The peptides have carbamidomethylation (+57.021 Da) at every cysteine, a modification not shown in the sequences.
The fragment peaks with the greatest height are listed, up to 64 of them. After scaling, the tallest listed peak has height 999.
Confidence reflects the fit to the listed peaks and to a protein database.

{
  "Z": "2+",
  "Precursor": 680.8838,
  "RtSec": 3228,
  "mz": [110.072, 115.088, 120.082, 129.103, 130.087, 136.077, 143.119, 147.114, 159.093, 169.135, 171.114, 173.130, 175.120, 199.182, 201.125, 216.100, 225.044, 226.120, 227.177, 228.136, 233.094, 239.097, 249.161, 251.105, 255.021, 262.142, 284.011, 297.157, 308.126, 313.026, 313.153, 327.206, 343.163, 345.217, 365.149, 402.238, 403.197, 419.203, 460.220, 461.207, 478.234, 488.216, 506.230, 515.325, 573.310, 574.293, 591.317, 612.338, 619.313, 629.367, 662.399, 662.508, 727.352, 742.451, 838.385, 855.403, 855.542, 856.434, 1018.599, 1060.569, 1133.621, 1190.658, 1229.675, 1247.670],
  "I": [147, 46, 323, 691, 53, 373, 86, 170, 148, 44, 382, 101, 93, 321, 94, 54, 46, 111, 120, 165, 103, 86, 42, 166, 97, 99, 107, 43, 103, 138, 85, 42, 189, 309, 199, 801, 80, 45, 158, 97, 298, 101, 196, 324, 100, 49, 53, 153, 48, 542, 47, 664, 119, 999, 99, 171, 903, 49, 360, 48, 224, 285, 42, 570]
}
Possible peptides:
1. LGGN(+0.98)YLLNIGPTK, 0.99
Modifications: deamidation on N4
Molecular formula: C62H101N15O19
Monoisotopic mass: 1359.7398 Da
Matched intensity: 67%
Species: Homo sapiens
Precursor neutral mass: 1359.753 Da
Order taken from the database: P11-T12
Assignments:
y(1)-H2O+: 129.10
y(1)-NH3+: 130.09
Y immonium: 136.08
a(2)+: 143.12
y(1)+: 147.11
b(2)+: 171.11
int LL-CO: 199.18
int LL: 227.18
b(3)+: 228.14
y(3)-H2O+: 327.21
b(4)+: 343.16
y(3)+: 345.22
y(4)+: 402.24
a(5)+: 478.23
b(5)-H2O+: 488.22
b(5)+: 506.23
y(5)+: 515.33
a(6)+: 591.32
y(6)-NH3+: 612.34
b(6)+: 619.31
y(6)+: 629.37
y(7)+: 742.45
y(8)+: 855.54
y(9)+: 1018.60
y(10)+: 1133.62
y(11)+: 1190.66
y(12)+: 1247.67

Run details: Sample species: Homo sapiens. Fragmentation used: HCD.